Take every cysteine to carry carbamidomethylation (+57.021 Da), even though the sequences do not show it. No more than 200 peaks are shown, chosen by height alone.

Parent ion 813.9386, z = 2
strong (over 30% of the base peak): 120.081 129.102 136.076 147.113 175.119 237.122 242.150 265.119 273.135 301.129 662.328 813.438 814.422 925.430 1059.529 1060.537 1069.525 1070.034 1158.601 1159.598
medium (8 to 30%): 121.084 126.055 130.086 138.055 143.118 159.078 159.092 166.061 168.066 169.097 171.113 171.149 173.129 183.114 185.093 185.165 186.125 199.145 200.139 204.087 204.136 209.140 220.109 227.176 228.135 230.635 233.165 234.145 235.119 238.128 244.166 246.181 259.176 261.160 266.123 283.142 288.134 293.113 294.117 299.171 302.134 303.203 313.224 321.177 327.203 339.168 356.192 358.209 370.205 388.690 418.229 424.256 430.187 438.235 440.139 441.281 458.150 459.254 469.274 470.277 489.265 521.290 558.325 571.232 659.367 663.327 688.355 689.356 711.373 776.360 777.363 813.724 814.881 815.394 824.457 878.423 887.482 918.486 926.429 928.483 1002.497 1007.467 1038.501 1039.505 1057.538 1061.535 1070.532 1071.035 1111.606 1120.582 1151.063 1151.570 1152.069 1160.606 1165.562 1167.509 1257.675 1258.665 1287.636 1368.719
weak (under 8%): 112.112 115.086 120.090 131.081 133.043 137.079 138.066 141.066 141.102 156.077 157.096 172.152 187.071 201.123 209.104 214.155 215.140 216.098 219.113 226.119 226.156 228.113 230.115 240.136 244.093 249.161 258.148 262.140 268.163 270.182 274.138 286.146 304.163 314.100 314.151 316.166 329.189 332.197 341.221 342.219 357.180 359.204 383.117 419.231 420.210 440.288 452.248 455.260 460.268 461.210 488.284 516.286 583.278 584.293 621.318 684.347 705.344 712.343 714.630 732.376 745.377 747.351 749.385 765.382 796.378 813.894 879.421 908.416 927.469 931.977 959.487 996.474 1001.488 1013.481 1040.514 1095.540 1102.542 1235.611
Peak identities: y1 +K (147.113); y2 +P (244.166); y3 +N (358.209); y4 +T (459.254); y5 +V (558.325); y6 +T (659.367); y8 +DL (887.482); y9 +D (1002.497); y10 +G (1059.529); y11 +V (1158.601); y12 +V (1257.675); b3 +AGI (242.150); b4 +Q (370.205); b5 +V (469.274); y1-H2O (129.102); y1-NH3 (130.086); y2-H2O (226.156); y13-NH3 (1368.719); b5-NH3 (452.248); a3 (214.155); a5 (441.281); internal GIQ (299.171); internal QVV (327.203); internal IQV (341.221); internal IQVV (440.288); b5 13C (470.277); y10 13C (1060.537); y10 13C2 (1061.535); y11 13C (1159.598); y11 13C2 (1160.606)
Proposed peptides:
1. AGIQVVGDDLTVTNPK (confidence 99%)
Modified residues: none
Molecular formula: C70H119N19O25
Calculated monoisotopic mass: 1625.8625 Da
Error: +0.1 ppm
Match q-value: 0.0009
Protein: Alpha-enolase (ENO1, P06733)
Location: 311-326
Taxon: Homo sapiens
Measured neutral mass: 1625.863 Da
Order not shown by the fragments: A1-I3, D9-L10

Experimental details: The sample material stems from Homo sapiens. Enzymatic digestion was performed using trypsin. Spectra from Q Exactive HF.